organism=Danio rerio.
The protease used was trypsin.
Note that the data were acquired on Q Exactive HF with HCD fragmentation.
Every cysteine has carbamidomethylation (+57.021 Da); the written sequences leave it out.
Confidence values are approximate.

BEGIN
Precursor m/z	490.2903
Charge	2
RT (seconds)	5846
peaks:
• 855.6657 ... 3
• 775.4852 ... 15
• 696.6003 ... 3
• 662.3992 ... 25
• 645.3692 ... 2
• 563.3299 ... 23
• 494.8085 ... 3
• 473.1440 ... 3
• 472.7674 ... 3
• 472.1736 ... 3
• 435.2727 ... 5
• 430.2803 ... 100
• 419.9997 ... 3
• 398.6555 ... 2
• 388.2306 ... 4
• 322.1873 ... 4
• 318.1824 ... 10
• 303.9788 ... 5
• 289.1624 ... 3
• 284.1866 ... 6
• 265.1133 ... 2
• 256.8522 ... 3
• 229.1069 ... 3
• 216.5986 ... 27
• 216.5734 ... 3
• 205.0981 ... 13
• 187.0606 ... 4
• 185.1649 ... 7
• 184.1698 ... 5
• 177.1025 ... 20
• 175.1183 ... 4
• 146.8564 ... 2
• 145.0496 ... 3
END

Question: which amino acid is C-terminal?
That is arginine (R).

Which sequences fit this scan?
GFLVQLFR - 0.99

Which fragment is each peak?
- 175.12: y1+
- 322.19: y2+
- 435.27: y3+
- 563.33: y4+
- 662.40: y5+
- 775.49: y6+
- 205.10: b2+
- 318.18: b3+
- 645.37: y5-NH3+
- 177.10: a2+

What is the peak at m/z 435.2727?
The peak at m/z 435.2727 comes from y3+, that is, the last 3 residues (LFR), charge 1+.